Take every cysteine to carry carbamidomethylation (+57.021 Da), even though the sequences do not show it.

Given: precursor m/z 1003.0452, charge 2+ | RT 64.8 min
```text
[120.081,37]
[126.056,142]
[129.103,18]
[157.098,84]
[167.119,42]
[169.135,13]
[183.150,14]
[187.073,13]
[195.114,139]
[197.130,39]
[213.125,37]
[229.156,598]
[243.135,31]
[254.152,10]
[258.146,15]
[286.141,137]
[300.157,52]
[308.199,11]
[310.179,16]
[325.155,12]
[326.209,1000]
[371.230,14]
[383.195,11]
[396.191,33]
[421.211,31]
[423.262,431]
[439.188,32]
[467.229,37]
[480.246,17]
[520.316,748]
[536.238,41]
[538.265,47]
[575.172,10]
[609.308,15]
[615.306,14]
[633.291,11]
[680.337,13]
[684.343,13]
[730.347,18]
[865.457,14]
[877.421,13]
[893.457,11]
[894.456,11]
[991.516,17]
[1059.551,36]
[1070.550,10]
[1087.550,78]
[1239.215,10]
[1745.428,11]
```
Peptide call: VGEIPPPPPEDFPLPPPPL [fairly confident, 90%]
Mods: none; Molecular formula: C98H145N19O26; Share of listed intensity explained: 83%; Backbone bonds with an ion: 6 of 18; Species: Homo sapiens; Measured neutral mass: 2004.076 Da
Assigned peaks: 120.081 -> Imm-F | 129.103 -> a2 | 157.098 -> b2 | 167.119 -> PP-28 internal | 187.073 -> GE internal | 195.114 -> PP internal | 229.156 -> y2 | 243.135 -> EI internal | 258.146 -> a3 | 286.141 -> b3 | 300.157 -> GEI internal | 308.199 -> y3-18 | 326.209 -> y3 | 421.211 -> PPPE internal | 423.262 -> y4 | 439.188 -> PPED internal | 520.316 -> y5 | 536.238 -> PPPED internal | 633.291 -> PPPPED internal

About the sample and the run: organism=Homo sapiens. Fragmentation | HCD.